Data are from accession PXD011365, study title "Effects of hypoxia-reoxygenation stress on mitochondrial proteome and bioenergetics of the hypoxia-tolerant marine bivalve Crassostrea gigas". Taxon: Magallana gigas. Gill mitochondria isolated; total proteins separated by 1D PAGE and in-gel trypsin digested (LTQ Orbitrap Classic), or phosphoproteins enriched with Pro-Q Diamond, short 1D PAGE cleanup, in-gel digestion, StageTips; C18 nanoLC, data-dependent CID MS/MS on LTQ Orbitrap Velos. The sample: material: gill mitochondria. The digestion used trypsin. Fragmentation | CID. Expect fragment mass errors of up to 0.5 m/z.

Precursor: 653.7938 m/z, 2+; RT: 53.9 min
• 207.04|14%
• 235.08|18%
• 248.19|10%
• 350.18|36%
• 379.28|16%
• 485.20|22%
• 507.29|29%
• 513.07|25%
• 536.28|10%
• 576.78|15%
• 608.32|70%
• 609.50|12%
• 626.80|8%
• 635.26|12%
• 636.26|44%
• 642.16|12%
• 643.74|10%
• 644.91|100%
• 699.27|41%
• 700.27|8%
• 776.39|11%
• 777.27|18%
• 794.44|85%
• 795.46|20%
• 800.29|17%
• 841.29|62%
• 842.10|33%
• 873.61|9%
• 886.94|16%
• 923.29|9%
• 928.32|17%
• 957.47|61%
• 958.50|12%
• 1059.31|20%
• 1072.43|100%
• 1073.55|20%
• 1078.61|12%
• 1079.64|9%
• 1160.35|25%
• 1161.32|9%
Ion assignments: 207.04 a2 | 235.08 b2 | 248.19 y2 | 350.18 b3 | 379.28 y3 | 485.20 a4 | 507.29 y4 | 513.07 b4 | 608.32 y5 | 609.50 y5 isotope | 644.91 p-H2O++ | 699.27 b5 | 700.27 b5 isotope | 776.39 y6-H2O | 777.27 y6-NH3 | 794.44 y6 | 795.46 y6 isotope | 800.29 b6 | 928.32 b7 | 957.47 y7 | 958.50 y7 isotope | 1059.31 b8 | 1072.43 y8 | 1073.55 y8 isotope | 1160.35 b9 | 1161.32 b9 isotope
Leading candidate: AYDYWTQMTK - confident
Mass error: +2.4 ppm | Explained intensity: 76% | Cleavages seen: 8 of 9 | Residues the ladder does not order: A1-Y2